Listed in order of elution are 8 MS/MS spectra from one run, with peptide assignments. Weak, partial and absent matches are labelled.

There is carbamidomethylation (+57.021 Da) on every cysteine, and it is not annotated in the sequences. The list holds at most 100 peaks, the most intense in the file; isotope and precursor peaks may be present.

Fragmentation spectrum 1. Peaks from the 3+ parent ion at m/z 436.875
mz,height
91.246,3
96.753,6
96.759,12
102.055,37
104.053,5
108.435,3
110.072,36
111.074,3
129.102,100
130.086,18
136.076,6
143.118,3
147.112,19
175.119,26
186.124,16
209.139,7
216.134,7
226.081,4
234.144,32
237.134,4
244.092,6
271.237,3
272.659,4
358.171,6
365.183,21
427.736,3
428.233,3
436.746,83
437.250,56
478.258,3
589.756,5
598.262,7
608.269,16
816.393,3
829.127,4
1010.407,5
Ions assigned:
mz,ion
102.055,imm. E
104.053,imm. M
129.102,y1-18
130.086,y1-17
143.118,a2
147.112,y1
216.134,y2-18
234.144,y2
358.171,internal GKGD
365.183,y3
589.756,y11-17(2+)
598.262,y11(2+)
608.269,y5
1010.407,y9
Shortlist: {"LGKGDTENEMSK": "98%"}
Share of listed intensity explained: 49% | Cleavages seen: 6 of 11

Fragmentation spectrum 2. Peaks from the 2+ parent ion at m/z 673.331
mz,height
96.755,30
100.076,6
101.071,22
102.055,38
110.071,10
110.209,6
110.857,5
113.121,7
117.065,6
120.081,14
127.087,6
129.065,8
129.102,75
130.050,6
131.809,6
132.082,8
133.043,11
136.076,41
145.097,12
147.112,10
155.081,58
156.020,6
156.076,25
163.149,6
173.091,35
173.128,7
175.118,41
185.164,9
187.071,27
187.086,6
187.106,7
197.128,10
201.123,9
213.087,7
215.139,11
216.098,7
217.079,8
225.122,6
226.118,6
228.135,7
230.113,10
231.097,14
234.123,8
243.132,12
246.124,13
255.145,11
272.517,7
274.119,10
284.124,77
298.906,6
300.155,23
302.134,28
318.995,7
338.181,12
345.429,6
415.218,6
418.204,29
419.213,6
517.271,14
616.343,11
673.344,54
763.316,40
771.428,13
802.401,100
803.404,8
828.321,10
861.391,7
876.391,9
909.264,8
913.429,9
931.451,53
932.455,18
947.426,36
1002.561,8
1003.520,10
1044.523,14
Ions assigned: none made
Shortlist: no confident match

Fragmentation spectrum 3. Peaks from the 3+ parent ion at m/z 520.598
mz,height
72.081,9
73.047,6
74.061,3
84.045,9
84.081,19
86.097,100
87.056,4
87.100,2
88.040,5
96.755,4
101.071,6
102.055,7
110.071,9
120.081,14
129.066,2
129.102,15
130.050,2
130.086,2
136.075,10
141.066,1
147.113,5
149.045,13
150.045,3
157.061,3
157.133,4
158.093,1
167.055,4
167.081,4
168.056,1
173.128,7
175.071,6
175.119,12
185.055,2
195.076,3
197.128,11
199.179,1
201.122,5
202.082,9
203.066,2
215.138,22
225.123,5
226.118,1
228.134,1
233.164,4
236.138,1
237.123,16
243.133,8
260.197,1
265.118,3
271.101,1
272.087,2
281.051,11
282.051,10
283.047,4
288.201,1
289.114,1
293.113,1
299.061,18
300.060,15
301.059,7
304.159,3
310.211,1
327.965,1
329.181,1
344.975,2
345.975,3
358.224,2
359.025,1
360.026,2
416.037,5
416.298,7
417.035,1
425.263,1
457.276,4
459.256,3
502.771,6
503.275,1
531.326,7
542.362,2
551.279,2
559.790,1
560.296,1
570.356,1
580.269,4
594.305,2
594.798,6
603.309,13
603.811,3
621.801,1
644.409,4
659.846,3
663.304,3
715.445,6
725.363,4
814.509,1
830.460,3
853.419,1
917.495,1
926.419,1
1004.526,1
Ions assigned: none made
Shortlist: unidentified

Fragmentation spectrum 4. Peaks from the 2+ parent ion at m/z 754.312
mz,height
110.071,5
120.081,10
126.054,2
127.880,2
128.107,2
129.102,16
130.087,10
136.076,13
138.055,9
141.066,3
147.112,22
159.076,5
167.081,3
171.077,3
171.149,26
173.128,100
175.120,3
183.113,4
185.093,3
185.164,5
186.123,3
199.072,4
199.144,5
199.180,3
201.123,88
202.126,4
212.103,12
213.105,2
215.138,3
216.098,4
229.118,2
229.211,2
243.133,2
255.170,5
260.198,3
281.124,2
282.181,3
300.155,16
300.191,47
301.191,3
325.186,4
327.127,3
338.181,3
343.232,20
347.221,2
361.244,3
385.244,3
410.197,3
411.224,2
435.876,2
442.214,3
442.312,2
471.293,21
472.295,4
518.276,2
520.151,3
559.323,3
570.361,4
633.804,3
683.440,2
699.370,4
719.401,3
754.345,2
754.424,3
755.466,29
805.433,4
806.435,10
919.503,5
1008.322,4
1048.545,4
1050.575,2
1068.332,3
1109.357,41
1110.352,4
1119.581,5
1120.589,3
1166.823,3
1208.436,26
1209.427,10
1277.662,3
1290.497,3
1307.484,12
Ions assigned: none made
Shortlist: no peptide assigned

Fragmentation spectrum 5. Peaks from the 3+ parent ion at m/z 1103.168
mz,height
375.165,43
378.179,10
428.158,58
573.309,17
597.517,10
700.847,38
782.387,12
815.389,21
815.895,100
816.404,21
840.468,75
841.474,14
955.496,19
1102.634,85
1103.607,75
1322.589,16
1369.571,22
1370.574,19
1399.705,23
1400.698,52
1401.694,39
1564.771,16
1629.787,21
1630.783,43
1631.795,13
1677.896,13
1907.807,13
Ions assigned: none made
Shortlist: no peptide assigned

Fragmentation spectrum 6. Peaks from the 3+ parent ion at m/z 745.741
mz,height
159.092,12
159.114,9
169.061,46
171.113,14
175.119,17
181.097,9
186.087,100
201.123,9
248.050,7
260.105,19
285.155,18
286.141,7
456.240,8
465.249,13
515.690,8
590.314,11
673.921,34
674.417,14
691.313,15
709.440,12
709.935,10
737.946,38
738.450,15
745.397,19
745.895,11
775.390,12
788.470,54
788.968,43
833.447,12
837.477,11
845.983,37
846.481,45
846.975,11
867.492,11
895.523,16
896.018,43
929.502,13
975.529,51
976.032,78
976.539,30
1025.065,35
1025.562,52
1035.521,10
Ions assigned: none made
Shortlist: no reliable match

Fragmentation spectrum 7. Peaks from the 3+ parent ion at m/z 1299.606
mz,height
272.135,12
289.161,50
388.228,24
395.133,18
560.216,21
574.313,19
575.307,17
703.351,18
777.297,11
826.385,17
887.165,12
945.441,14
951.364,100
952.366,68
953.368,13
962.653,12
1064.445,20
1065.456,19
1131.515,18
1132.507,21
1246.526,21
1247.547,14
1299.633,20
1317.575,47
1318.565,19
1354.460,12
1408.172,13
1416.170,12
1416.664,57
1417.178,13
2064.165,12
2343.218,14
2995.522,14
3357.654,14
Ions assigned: none made
Shortlist: unidentified

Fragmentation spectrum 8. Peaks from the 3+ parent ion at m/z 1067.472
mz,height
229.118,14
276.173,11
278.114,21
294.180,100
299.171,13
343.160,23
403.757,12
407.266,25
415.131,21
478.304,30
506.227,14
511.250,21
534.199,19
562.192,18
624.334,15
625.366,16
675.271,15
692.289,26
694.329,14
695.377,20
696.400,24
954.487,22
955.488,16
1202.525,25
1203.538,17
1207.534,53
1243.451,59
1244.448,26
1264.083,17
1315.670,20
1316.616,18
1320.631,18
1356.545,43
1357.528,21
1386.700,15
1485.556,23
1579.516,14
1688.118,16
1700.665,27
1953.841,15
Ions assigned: none made
Shortlist: unassigned

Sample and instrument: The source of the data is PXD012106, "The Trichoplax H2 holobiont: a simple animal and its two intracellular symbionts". In terms of species, the sample is from Trichoplax sp. H2. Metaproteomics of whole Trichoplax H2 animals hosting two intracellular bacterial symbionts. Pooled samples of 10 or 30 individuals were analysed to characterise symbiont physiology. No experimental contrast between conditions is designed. Sample details: material: whole animals. Digestion protease: trypsin. The measurements used Q Exactive as the mass spectrometer and HCD for fragmentation.